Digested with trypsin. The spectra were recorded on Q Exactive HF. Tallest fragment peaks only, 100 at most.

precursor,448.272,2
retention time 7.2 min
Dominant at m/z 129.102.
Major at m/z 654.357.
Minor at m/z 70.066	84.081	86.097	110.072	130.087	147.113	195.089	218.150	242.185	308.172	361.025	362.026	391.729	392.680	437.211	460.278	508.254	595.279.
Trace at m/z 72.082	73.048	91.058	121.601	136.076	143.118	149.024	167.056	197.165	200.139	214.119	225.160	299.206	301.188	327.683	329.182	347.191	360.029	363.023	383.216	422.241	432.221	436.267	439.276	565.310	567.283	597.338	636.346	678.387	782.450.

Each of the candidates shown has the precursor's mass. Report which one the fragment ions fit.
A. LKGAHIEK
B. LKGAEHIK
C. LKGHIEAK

Candidate C: LKGHIEAK. The counts of b and y ions that match are 8 for A, 9 for B and 13 for C.

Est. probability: 99%
Labelled peaks:
mz,ion
84.081,K-NH3 immonium
86.097,L/I immonium
110.072,H immonium
129.102,y1-H2O
130.087,y1-NH3
147.113,y1
195.089,int. GH
200.139,y2-H2O
218.150,y2
225.160,b2-NH3
242.185,b2
299.206,b3
308.172,int. GHI
327.683,y6 2+
329.182,y3-H2O
347.191,y3
383.216,y7-NH3 2+
391.729,y7 2+
436.267,b4
437.211,int. GHIE
460.278,y4
597.338,y5
636.346,y6-H2O
654.357,y6
678.387,b6
782.450,y7